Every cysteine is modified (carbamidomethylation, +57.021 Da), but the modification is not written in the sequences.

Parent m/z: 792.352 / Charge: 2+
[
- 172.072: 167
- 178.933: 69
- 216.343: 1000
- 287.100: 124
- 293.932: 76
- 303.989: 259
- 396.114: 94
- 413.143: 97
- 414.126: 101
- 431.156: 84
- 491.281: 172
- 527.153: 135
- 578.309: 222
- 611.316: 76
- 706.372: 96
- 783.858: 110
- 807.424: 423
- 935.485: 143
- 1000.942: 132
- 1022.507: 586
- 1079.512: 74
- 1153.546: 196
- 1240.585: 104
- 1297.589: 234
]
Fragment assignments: 1022.507 = y10 | 807.424 = y8 | 1297.589 = y13 | 578.309 = y6 | 1153.546 = y11 | 491.281 = y5 | 172.072 = b2 | 935.485 = y9 | 287.100 = b3 | 1240.585 = y12 | 414.126 = b5-17 | 413.143 = b5-18 | 706.372 = y7 | 431.156 = b5
Match: NGDGSMSQTQSGSTVK (confidence 99%)
Mods: none; Monoisotopic mass: 1582.6893 Da; Intensity explained: 58%; Cleavages seen: 10 of 15; Protein's organism: Achromobacter lyticus; Peptide ends: one end was not made by the enzyme; Stretches of unproven order: N1-G2, G12-K16

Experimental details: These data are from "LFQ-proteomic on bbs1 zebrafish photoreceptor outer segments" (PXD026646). The sample was sourced from Danio rerio. Conditions of this sample: material: photoreceptor outer segments (retina); genotype: bbs1 knockout; time: adult, 5 months; extract: sucrose gradient enriched outer segments. Proteins were cut into peptides with trypsin. MS2 spectra: HCD, acquired on Q Exactive HF.